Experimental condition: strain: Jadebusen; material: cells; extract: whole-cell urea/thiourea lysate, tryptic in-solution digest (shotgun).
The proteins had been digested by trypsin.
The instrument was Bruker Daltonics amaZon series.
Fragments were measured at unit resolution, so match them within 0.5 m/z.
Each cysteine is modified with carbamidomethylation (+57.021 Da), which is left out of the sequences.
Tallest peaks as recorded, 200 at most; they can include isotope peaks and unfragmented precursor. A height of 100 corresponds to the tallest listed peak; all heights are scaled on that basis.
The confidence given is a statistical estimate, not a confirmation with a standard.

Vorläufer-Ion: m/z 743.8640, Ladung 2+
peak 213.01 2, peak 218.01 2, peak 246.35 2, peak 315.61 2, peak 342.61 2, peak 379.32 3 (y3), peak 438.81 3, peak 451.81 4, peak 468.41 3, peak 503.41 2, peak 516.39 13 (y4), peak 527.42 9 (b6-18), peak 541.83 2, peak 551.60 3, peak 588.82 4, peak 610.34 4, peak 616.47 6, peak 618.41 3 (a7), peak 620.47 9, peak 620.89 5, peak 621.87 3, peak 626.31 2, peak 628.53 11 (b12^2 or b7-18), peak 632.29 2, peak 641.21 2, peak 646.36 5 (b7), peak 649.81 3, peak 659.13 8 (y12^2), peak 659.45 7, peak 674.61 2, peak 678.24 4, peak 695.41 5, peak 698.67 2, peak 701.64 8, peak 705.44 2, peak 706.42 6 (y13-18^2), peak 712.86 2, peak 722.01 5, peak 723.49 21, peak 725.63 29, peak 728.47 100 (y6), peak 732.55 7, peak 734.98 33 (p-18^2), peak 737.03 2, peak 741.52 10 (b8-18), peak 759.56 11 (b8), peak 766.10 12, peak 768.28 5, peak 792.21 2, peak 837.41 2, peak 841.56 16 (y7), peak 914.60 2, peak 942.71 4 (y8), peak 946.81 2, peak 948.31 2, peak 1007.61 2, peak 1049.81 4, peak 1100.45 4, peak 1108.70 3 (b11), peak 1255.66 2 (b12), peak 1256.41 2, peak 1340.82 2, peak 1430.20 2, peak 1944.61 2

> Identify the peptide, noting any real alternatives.
GLSEGTTIPDHFGR (99%)

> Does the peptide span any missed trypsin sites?
No, none.